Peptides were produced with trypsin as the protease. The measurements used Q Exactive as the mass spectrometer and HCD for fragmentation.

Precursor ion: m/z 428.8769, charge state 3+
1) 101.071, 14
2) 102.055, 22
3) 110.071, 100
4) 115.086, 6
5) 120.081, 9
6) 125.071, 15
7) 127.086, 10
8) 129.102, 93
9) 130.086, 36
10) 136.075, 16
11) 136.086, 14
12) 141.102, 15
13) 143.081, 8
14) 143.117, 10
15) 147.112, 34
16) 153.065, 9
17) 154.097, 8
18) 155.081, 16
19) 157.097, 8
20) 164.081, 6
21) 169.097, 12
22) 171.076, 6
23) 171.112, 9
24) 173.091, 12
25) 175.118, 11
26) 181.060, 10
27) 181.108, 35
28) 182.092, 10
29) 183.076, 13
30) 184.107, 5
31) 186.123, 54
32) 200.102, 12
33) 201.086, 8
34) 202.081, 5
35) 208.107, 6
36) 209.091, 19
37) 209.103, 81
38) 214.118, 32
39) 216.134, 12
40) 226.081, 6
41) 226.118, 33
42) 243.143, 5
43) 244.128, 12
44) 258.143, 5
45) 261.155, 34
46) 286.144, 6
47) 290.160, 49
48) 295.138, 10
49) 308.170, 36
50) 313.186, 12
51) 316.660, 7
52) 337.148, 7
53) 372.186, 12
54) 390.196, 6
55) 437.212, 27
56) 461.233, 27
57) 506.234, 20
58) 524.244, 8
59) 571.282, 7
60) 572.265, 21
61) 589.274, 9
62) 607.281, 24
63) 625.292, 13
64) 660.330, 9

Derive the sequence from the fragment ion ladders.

The neutral mass of the precursor (m/z 428.8769, 3+) is 1283.609 Da.

Reading the y ions from the C-terminus, with water plus a proton (19.018) as the start:
y1 147.112: +128.094 = K
y2 261.155: +114.043 = N
y3 390.196: +129.041 = E
y4 461.233: +71.037 = A
y6 660.330: +199.097 = tentatively A + Q, order unknown
From the last y ion to the intact peptide (MH+): 624.29 = a gap (residues unknown)

b fragments, read from the N-terminus, starting with one proton (1.007):
b2 209.103: +208.096 = tentatively A + H, order unknown
b3 308.170: +99.067 = V
b4 437.212: +129.042 = E
b5 524.244: +87.032 = S
b6 625.292: +101.048 = T

Together the steps give {208.096}VEST{199.097}AENK, with each open stretch written as its mass.

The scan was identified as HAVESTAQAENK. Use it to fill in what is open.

208.096 = HA (calculated 208.096)
199.097 = AQ (calculated 199.096)
Peptide mass: 1283.611 Da (calculated).

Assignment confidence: 0.99
Fragment assignments:
110.071	immonium H
129.102	y1-H2O
209.103	b2
290.160	b3-H2O
308.170	b3
130.086	y1-NH3
181.108	a2
147.112	y1
261.155	y2
461.233	y4
437.212	b4
607.281	b6-H2O
102.055	immonium E
572.265	y5-NH3
506.234	b5-H2O
155.081	internal-TA-H2O
101.071	immonium Q
625.292	b6
183.076	internal-AE-H2O
372.186	y3-H2O
244.128	y2-NH3
173.091	internal-TA
200.102	internal-AQ
143.117	internal-AV-CO
660.330	y6
171.112	internal-AV
201.086	internal-AE
524.244	b5
571.282	y5-H2O
390.196	y3
286.144	y5-H2O^2+
243.143	y2-H2O